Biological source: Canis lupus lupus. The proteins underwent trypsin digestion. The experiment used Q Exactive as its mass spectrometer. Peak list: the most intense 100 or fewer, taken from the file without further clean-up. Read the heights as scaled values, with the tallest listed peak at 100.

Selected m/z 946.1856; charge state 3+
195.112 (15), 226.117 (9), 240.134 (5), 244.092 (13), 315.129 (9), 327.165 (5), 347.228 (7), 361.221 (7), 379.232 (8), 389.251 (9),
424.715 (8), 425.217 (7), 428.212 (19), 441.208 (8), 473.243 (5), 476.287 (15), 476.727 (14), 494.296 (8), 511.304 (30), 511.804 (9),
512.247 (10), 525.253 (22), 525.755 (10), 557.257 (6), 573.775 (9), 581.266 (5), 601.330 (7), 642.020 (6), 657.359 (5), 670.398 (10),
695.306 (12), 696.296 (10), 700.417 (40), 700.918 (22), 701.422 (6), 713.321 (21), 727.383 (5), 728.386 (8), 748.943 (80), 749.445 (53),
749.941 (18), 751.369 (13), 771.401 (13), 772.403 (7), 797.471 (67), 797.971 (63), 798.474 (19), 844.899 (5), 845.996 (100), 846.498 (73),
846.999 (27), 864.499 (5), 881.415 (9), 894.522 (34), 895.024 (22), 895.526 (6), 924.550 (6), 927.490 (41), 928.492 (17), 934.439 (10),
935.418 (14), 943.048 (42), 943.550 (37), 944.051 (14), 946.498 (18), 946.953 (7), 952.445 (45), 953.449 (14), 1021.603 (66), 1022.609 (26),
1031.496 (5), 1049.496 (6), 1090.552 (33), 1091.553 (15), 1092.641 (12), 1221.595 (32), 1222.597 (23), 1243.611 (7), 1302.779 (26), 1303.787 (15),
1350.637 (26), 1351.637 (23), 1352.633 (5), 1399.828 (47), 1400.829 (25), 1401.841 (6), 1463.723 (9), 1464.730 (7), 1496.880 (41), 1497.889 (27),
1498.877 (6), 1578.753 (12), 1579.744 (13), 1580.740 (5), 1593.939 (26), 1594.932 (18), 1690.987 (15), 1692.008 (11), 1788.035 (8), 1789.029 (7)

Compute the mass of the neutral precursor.
Take the m/z, subtract 1.00728, multiply what remains by 3, and you get 2835.535 Da.

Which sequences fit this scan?
* NSPQTGGAPAAPPPPPPPLAPPLLPDTLR (99%)

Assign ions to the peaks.
195.112 -> internal PP | 226.117 -> internal PQ | 240.134 -> internal APA | 327.165 -> internal PQT | 379.232 -> internal PPLA | 389.251 -> y3 | 441.208 -> internal PQTGG | 476.287 -> internal PPPLA | 511.304 -> y9^2+ | 511.804 -> y9^2+ isotope | 512.247 -> internal PQTGGA | 601.330 -> y5 | 695.306 -> b8-H2O | 696.296 -> b8-NH3 | 700.417 -> y13^2+ | 700.918 -> y13^2+ isotope | 701.422 -> y13^2+ 2nd isotope | 713.321 -> b8 | 748.943 -> y14^2+ | 749.445 -> y14^2+ isotope | 749.941 -> y14^2+ 2nd isotope | 797.471 -> y15^2+ | 797.971 -> y15^2+ isotope | 798.474 -> y15^2+ 2nd isotope | 845.996 -> y16^2+ | 846.498 -> y16^2+ isotope | 846.999 -> y16^2+ 2nd isotope | 881.415 -> b10 | 894.522 -> y17^2+ | 895.024 -> y17^2+ isotope | 895.526 -> y17^2+ 2nd isotope | 924.550 -> y8 | 934.439 -> b11-H2O | 935.418 -> b11-NH3 | 943.048 -> y18^2+ | 943.550 -> y18^2+ isotope | 944.051 -> y18^2+ 2nd isotope | 952.445 -> b11 | 953.449 -> b11 isotope | 1021.603 -> y9 | 1022.609 -> y9 isotope | 1031.496 -> b12-H2O | 1049.496 -> b12 | 1092.641 -> y10 | 1243.611 -> b14 | 1302.779 -> y12 | 1303.787 -> y12 isotope | 1399.828 -> y13 | 1400.829 -> y13 isotope | 1401.841 -> y13 2nd isotope | 1496.880 -> y14 | 1497.889 -> y14 isotope | 1593.939 -> y15 | 1594.932 -> y15 isotope | 1690.987 -> y16 | 1788.035 -> y17 | 1789.029 -> y17 isotope
Another precursor seems to contribute: IAQDLEMYGVNYFSIK (2+, m/z 945.98): 347.228 -> y3 | 428.212 -> b4 | 494.296 -> y4 | 657.359 -> y5 | 771.401 -> y6 | 927.490 -> y8 | 1090.552 -> y9 | 1221.595 -> y10 | 1350.637 -> y11 | 1463.723 -> y12 | 1578.753 -> y13